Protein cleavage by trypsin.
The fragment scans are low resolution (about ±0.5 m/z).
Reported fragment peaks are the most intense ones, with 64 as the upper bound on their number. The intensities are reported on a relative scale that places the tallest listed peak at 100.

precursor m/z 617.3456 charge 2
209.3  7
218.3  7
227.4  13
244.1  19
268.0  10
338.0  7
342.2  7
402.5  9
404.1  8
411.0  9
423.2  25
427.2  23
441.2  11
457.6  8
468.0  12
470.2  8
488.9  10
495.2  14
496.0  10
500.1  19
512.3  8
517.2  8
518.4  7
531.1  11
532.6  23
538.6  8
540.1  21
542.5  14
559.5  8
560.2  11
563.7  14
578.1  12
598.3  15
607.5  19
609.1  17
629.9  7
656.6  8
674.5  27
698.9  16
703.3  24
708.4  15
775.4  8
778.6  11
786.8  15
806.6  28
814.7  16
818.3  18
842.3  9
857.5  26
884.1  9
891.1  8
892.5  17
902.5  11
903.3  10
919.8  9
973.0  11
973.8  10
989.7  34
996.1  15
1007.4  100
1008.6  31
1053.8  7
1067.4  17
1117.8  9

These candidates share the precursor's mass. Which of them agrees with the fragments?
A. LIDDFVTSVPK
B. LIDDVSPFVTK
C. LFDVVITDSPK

The answer is A.

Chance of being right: 99%
Interpreted peaks: 209.3 (b(2)-H2O) | 244.1 (y(2)) | 342.2 (b(3)) | 531.1 (y(5)) | 703.3 (b(6)) | 892.5 (y(8)) | 1007.4 (y(9)) | 1008.6 (y(9) iso1)